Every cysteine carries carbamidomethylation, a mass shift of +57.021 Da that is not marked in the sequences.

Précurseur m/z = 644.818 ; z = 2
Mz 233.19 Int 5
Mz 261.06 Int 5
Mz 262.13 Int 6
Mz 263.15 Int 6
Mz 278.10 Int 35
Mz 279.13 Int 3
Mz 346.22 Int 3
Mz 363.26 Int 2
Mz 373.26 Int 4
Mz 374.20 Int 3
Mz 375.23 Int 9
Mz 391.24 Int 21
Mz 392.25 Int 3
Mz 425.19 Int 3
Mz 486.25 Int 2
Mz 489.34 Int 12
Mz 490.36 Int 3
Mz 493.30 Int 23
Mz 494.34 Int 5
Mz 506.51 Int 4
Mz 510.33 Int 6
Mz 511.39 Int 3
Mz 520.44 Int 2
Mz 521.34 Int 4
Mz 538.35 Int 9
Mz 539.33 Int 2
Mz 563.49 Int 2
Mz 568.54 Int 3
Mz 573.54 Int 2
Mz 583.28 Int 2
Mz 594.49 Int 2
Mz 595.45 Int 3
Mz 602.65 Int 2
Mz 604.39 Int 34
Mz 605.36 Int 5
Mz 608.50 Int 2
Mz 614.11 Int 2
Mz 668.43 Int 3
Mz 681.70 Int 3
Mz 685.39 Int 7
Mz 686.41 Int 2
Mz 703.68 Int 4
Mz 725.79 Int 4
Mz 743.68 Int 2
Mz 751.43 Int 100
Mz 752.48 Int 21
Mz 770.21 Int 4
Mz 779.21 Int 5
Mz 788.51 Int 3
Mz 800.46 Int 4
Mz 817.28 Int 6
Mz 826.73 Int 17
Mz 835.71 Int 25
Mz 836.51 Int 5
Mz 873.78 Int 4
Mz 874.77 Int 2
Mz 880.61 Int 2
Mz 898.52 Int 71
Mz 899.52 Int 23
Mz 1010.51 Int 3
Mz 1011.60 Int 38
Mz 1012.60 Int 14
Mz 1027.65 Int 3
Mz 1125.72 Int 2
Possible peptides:
1. YNLFFDNISR: 0.99
Chemical formula: C60H85N15O17
Explained intensity: 73%
Cleavages seen: 8 of 9
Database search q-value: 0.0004
Protein: Uncharacterized protein (mhp279, Q601C3)
Residues: 619-628
Precursor neutral mass: 1287.621 Da
Residues the ladder does not order: S9-R10
Annotated peaks: 751.43 = y6 | 898.52 = y7 | 1011.60 = y8 | 278.10 = b2 | 604.39 = y5 | 899.52 = y7 iso1 | 752.48 = y6 iso1 | 391.24 = b3 | 1012.60 = y8 iso1 | 489.34 = y4 | 538.35 = b4 | 375.23 = y3 | 685.39 = b5 | 262.13 = y2 | 510.33 = a4 | 261.06 = b2-NH3 | 605.36 = y5 iso1 | 521.34 = b4-NH3 | 800.46 = b6 | 373.26 = b3-H2O | 392.25 = b3 iso1 | 668.43 = b5-NH3 | 1027.65 = b8 | 1010.51 = b8-NH3 | 490.36 = y4 iso1 | 539.33 = b4 iso1 | 686.41 = b5 iso1 | 1125.72 = y9 | 363.26 = a3 | 520.44 = b4-H2O

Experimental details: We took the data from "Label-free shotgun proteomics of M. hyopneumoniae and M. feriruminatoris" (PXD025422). Organisms in this study: Mesomycoplasma hyopneumoniae 232 and Mycoplasma feriruminatoris. Sample details: strain: 232; material: cells; medium: Hayflick medium without glucose with 0.5% sodium pyruvate; time: 48 h growth. Digest: trypsin. Instrument: LTQ Orbitrap Velos; fragmentation: CID. MS2 resolution: low (0.5 m/z tolerance).